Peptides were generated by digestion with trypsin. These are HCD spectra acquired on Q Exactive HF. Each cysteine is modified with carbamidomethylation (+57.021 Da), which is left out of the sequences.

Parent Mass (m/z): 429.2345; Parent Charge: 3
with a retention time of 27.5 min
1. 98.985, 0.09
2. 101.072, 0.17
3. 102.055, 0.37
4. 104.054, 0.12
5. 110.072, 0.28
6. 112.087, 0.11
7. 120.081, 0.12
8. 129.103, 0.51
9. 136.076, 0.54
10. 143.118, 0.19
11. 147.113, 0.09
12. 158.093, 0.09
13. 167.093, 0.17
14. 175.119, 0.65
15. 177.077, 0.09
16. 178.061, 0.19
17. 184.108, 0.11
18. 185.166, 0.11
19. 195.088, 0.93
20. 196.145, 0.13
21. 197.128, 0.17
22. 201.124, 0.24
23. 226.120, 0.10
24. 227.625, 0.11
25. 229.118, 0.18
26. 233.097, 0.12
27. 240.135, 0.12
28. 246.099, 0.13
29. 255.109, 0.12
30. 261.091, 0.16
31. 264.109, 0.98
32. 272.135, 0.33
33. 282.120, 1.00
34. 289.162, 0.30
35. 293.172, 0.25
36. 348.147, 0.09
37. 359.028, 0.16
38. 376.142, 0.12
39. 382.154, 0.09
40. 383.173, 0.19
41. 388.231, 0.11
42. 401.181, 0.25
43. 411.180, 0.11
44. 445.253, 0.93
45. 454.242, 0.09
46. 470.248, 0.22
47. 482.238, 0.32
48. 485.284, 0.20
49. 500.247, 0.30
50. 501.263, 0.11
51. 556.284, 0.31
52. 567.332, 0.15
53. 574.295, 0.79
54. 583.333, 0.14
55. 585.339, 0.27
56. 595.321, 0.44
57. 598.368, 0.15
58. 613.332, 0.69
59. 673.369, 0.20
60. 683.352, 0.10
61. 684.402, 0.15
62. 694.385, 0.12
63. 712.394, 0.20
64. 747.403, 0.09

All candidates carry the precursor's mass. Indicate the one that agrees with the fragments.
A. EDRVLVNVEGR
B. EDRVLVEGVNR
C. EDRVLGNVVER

Choice B, EDRVLVEGVNR. Matched b and y ions per candidate: 8 for A, 10 for B and 6 for C.

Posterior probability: 0.99
Assigned peaks: a1 102.055 | imm(R-NH3) 112.087 | y1-NH3 158.093 | y1 175.119 | int(VE-CO) 201.124 | int(VE) 229.118 | y2-NH3 272.135 | y2 289.162 | y3 388.231 | b3 401.181 | y4 445.253 | b4-H2O 482.238 | b4 500.247 | y5 574.295 | a5 585.339 | b5-H2O 595.321 | b5 613.332 | y6 673.369 | a6 684.402 | b6-H2O 694.385 | b6 712.394